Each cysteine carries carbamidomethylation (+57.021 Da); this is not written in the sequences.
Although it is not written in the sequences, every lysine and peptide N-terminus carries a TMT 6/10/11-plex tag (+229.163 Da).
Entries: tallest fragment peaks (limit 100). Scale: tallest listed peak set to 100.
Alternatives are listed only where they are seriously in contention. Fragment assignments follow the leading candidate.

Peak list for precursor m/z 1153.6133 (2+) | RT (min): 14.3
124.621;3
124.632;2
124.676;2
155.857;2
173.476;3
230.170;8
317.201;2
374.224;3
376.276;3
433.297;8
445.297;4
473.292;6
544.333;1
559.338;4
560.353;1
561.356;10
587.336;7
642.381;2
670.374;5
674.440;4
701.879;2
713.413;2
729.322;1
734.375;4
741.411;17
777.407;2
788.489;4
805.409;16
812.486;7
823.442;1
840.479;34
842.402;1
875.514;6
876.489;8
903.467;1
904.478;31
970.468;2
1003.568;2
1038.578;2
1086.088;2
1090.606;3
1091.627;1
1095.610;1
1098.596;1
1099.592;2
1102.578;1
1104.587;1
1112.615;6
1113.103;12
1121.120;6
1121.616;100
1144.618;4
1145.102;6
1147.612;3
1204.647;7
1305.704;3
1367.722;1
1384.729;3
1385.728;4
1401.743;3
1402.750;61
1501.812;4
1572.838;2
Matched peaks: 376.276 y1, 433.297 y2, 561.356 y3, 674.440 y4, 788.489 y5, 875.514 y6, 1003.568 y7, 1090.606 y8, 1204.647 y10, 1305.704 y11, 1402.750 y12, 701.879 y12++, 1501.812 y13, 317.201 b1, 374.224 b2, 473.292 b3, 587.336 b4, 734.375 b5, 805.409 b6, 904.478 b7, 1102.578 b9, 544.333 y3-NH3, 1384.729 y12-H2O, 1385.728 y12-NH3, 670.374 b5-CH4SO, 741.411 b6-CH4SO, 840.479 b7-CH4SO, 1038.578 b9-CH4SO, 1367.722 b13-CH4SO, 445.297 a3, 559.338 a4, 1121.616 parent-CH4SO++, 1144.618 parent-H2O++, 1145.102 parent-NH3++, 230.170 intact tag
Proposed peptide: SGVNM(+15.99)AVPTGGSQSNIQGK
Confidence: 0.99
Calculated mass: 2305.2102 Da | Error: +0.8 ppm | Intensity explained: 82% | Organism: Chlamydomonas reinhardtii | Observed mass: 2305.212 Da

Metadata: Sample species: Chlamydomonas reinhardtii. Cells grown in TAP or nitrogen-free TAP under continuous light at 25 °C; extracellular vesicles isolated from culture medium and proteins analysed by LC-MS/MS on an Orbitrap Fusion. Sample conditions: material: extracellular vesicles from culture medium. The protein sample was treated with trypsin for digestion. The measurements used Orbitrap Fusion as the mass spectrometer and HCD for fragmentation.